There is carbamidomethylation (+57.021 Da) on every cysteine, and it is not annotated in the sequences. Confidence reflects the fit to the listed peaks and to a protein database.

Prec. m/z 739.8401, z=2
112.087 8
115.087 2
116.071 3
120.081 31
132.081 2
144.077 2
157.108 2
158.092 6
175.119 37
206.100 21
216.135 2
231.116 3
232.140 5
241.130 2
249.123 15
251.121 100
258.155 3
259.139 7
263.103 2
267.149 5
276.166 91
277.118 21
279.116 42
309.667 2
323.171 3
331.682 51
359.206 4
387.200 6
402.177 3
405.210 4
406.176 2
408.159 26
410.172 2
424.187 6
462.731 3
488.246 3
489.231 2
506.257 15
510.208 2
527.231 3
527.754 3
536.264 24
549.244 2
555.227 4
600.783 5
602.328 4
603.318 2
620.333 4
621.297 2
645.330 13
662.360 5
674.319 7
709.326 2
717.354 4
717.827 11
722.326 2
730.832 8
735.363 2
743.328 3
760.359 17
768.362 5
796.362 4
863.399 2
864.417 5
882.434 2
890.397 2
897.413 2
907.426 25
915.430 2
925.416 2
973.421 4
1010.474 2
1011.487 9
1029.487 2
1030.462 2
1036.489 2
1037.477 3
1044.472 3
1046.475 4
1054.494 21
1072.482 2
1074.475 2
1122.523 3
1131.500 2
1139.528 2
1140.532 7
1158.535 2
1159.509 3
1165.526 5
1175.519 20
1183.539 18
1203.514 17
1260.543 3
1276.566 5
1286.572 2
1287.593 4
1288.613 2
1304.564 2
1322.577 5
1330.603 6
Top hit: MFEFFDRTETR (confident)
Precursor error: -0.2 ppm; Matched intensity: 79%; Measured neutral mass: 1477.666 Da; Order taken from the database: F5-D6
Peak identities: 112.087 (immonium R-NH3), 120.081 (immonium F), 157.108 (y1-H2O+), 158.092 (y1-NH3+), 175.119 (y1+), 249.123 (int FE-CO), 251.121 (a2+), 258.155 (y2-H2O+), 259.139 (y2-NH3+), 263.103 (int FD), 276.166 (y2+), 277.118 (int FE), 279.116 (b2+), 323.171 (y5-NH3++), 331.682 (y5++), 387.200 (y3-H2O+), 405.210 (y3+), 406.176 (int FEF-H2O), 408.159 (b3+), 410.172 (int FFD), 424.187 (int FEF), 462.731 (y7++), 488.246 (y4-H2O+), 489.231 (y4-NH3+), 506.257 (y4+), 527.231 (a4+), 527.754 (y8-NH3++), 536.264 (y8++), 555.227 (b4+), 600.783 (y9++), 645.330 (y5-NH3+), 662.360 (y5+), 674.319 (y10++), 730.832 (parent-H2O++), 760.359 (y6-NH3+), 907.426 (y7-NH3+), 973.421 (b7+), 1046.475 (a8+), 1054.494 (y8-NH3+), 1074.475 (b8+), 1175.519 (a9+), 1183.539 (y9-NH3+), 1203.514 (b9+), 1276.566 (a10+), 1304.564 (b10+), 1330.603 (y10-NH3+)

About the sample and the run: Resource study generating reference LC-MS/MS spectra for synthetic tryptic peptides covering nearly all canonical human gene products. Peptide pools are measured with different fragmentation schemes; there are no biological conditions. Sample conditions: run type: standard. Peptide fragmentation: HCD. These are synthetic peptides, not a digest.